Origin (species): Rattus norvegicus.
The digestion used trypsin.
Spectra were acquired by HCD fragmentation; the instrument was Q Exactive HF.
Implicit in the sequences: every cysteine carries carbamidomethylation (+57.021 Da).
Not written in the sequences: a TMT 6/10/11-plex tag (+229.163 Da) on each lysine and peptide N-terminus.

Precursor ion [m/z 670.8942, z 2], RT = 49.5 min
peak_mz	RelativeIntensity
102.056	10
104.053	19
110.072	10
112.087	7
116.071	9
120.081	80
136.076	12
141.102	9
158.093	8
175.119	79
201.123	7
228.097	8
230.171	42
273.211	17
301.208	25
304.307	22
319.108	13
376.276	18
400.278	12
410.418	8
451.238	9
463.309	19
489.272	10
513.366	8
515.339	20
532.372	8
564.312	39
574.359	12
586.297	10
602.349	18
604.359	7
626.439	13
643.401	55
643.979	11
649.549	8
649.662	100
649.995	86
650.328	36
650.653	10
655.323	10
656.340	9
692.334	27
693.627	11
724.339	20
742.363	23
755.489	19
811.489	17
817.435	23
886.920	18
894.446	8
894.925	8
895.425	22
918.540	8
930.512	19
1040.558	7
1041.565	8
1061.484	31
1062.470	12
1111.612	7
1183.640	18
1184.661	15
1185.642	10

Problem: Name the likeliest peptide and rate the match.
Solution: AVILEYFTR [0.99]

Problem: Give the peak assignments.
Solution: {"Imm-E": 102.06, "Imm-R-NH3": 112.09, "Imm-F": 120.08, "Imm-Y": 136.08, "y1-NH3": 158.09, "y1": 175.12, "cleaved tag": 230.17, "a1": 273.21, "b1": 301.21, "b2": 400.28, "b3": 513.37, "y4": 586.30, "b4": 626.44, "b5": 755.49, "b6": 918.54, "y8": 1040.56, "y8 M+1": 1041.57}

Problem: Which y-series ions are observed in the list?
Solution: y1, y4 and y8.

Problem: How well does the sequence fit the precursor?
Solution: The error is +2.7 ppm relative to the theoretical m/z of 670.8924.